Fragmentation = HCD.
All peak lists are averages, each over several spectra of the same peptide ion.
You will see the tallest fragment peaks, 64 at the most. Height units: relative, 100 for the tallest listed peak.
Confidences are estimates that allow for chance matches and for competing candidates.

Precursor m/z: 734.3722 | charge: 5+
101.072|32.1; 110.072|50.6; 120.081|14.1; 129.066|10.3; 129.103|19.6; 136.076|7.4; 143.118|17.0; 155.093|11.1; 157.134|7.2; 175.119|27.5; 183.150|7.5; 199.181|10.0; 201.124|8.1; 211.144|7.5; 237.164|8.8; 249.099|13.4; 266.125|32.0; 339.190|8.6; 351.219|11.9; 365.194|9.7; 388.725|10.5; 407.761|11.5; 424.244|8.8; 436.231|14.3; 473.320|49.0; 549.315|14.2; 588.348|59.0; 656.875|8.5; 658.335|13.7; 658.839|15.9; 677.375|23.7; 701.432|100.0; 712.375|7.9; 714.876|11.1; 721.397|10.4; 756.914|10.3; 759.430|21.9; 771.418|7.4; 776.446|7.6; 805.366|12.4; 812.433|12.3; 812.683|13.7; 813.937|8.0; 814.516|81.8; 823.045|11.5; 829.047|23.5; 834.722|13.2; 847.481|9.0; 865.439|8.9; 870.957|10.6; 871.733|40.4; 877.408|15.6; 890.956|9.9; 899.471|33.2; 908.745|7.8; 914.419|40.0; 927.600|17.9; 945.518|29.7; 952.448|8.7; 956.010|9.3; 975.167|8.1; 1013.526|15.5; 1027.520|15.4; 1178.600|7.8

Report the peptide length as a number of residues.
It contains 32 residues.

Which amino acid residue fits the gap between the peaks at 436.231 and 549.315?
Gap: 113.084 | Match: leucine or isoleucine (L/I) | Residue mass: 113.084

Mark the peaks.
y1 +R = 175.12, y4 +GLK = 473.32, y4²⁺ = 237.16, y5 +D = 588.35, y6 +I = 701.43, y6²⁺ = 351.22, y7 +I = 814.52, y7²⁺ = 407.76, y8 +I = 927.60, b2 +HQ = 266.13, b3 +V = 365.19, b4 +A = 436.23, b5 +L = 549.32, b6 +Q = 677.38, b6²⁺ = 339.19, b7 +V = 776.45, b7²⁺ = 388.73, b8 +A = 847.48, b8²⁺ = 424.24, b11 +MAE = 1178.60, b12²⁺ +H = 658.34, b13²⁺ +L = 714.88, b14²⁺ +I = 771.42, b21³⁺ = 805.37, b22³⁺ +A = 829.05, b23³⁺ +Q = 871.73, b24³⁺ +Q = 914.42, b2-NH3 = 249.10, imm(Q) = 101.07, imm(H) = 110.07, b12²⁺ M+1 = 658.84

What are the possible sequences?
  HQVALQVAMAEHLIEC[Carbamidomethyl]DDHDTAQQIIIDGLKR (99%)

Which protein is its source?
Protein HemY (hemY, P0ACB7), residues 261 to 292.

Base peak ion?
The peak at m/z 701.432 comes from y6, that is, the last 6 residues (IDGLKR), charge 1+.

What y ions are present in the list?
y1, y4, y5, y6, y7 and y8.

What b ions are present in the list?
b2, b3, b4, b5, b6, b7, b8, b11, b12, b13, b14, b21, b22, b23 and b24.